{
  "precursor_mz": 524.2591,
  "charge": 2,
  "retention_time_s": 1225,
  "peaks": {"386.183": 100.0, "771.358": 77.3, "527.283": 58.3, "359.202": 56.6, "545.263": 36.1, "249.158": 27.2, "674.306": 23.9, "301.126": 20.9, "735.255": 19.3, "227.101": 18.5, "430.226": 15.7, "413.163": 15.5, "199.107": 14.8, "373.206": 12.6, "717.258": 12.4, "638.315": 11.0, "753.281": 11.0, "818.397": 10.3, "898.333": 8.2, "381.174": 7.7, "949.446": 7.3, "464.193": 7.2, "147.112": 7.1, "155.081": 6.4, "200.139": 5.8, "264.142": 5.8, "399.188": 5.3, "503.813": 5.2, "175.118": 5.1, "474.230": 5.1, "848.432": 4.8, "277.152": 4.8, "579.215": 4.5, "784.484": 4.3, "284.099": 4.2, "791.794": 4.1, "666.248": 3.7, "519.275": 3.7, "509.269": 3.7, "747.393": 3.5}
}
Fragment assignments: y1 175.12 | y3 359.20 | y4 474.23 | y5 545.26 | y6 674.31 | y7 771.36 | y7++ 386.18 | b2 277.15 | a2 249.16 | internal PE-CO 199.11 | internal PE 227.10 | internal PEAD 413.16
Match: LYPEADPSR, almost certain
Modifications: none; Calculated mass: 1046.5033 Da; Error: +0.4 ppm; Backbone bonds with an ion: 6 of 8; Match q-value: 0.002; Specificity: one end was not made by the enzyme

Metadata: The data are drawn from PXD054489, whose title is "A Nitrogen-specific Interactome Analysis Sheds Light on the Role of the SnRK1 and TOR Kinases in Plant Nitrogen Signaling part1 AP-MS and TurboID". The analysed material came from Arabidopsis thaliana. Recorded for this sample: strain: PSB-D cell culture; material: cell suspension culture cells. The protease here was trypsin. The mass spectrometer used for acquisition was Q Exactive.